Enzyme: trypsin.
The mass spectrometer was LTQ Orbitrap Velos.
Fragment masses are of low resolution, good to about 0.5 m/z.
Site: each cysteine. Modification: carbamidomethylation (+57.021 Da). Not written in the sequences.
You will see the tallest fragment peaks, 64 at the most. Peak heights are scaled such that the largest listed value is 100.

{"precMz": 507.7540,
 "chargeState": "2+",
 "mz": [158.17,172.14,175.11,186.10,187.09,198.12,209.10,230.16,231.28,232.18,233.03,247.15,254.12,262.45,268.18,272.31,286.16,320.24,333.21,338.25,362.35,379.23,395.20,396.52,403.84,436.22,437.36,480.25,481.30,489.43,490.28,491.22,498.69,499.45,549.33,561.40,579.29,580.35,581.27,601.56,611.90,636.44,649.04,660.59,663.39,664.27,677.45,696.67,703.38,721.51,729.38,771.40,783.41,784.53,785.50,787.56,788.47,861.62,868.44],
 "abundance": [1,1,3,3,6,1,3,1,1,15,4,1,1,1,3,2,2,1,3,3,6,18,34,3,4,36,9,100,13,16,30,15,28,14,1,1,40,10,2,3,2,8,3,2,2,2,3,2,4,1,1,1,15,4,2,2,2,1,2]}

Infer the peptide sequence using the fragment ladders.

At charge 2+, a precursor m/z of 507.7540 gives a neutral mass of 1013.493 Da.

y-ion ladder, read starting at the C-terminus, from H2O plus a proton (19.018):
y1 175.11: +156.09 = R
y2 232.18: +57.07 = G
y3 379.23: +147.05 = F
y4 436.22: +56.99 = G
y 677.45: +241.23 = a gap that could be K/Q + L/I
Delta mass, final y ion to intact peptide (MH+): 337.05 = a gap, left open

From the N-terminus, the b series, with one proton (1.007) as its origin:
b2 209.10: +208.09 = a gap that could be A + H
b3 338.25: +129.15 = E
b4 395.20: +56.95 = G
b6 579.29: +184.09 = a gap that could be A + L/I, or P + S
b7 636.44: +57.15 = G
b8 783.41: +146.97 = F
Remainder from the last b ion to MH+ minus water: 213.08 = a gap that could be G + R, or N + V

Reading, N- to C-terminus: [208.09]EG[184.09]GFGR (unresolved stretches are given as masses).

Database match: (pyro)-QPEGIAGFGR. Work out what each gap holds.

208.09 Da is (pyro)-QP, whose residues add up to 208.085.
184.09 Da is IA, whose residues add up to 184.121.
Its calculated mass is 1013.493 Da, and the precursor gives 1013.493.

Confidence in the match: firm, 99%
Peak identities: y(1) at 175.11, b(2) at 209.10, y(2) at 232.18, b(3) at 338.25, y(3)-NH3 at 362.35, y(3) at 379.23, b(4) at 395.20, y(8)^2 at 403.84, y(4) at 436.22, y(4) 13C at 437.36, a(5) at 480.25, b(5)-H2O or y(5)-NH3 at 490.28, prec-H2O^2 at 498.69, b(6) at 579.29, b(6) 13C at 580.35, b(7) at 636.44, y(7) at 677.45, b(8) at 783.41, b(8) 13C at 784.53, y(8)-H2O at 788.47